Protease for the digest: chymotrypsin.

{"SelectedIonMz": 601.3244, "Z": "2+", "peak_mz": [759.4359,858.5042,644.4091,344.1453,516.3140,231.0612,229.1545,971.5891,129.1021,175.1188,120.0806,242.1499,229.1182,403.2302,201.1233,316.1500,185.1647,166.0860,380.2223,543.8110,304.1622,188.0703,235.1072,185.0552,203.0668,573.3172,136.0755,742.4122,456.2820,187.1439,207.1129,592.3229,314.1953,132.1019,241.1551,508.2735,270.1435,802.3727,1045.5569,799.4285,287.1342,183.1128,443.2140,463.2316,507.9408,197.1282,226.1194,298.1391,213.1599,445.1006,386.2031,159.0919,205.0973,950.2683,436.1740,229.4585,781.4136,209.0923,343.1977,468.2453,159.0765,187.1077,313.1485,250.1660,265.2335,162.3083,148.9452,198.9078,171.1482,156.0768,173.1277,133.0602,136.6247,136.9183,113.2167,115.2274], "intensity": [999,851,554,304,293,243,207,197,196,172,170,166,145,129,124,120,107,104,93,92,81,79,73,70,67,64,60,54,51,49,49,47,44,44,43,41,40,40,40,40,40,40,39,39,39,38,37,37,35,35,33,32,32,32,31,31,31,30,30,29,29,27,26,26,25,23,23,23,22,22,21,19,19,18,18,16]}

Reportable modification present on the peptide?
None.

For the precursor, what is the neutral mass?
The m/z less the proton mass (1.00728), all multiplied by 2, is 1200.634 Da.

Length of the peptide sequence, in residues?
The peptide has 10 residues.

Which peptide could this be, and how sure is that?
DDIVDKLVER
Conf.: very strong

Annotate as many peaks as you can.
175.1188 -> y1; 185.1647 -> int IV-CO; 201.1233 -> int DI-CO; 203.0668 -> a2; 213.1599 -> int IV; 229.1182 -> int DI; 231.0612 -> b2; 287.1342 -> y2-NH3; 304.1622 -> y2; 314.1953 -> y5-NH3(2+); 316.1500 -> a3; 343.1977 -> int VDK; 344.1453 -> b3; 380.2223 -> y6(2+); 386.2031 -> y3-NH3; 403.2302 -> y3; 443.2140 -> b4; 456.2820 -> int IVDK; 516.3140 -> y4; 543.8110 -> y9(2+); 592.3229 -> prec-H2O(2+); 644.4091 -> y5; 742.4122 -> y6-NH3; 759.4359 -> y6; 781.4136 -> b7-H2O; 858.5042 -> y7; 971.5891 -> y8

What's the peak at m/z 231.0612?
At m/z 231.0612 the ion is b2, which denotes the first 2 residues (DD), charge 1+.

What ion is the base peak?
m/z: 759.4359 | Ion: y6 | Description: the last 6 residues (DKLVER), charge 1+

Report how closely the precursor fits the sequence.
Calculated m/z 601.3248 implies an error of -0.6 ppm.

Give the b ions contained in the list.
b2, b3 and b4.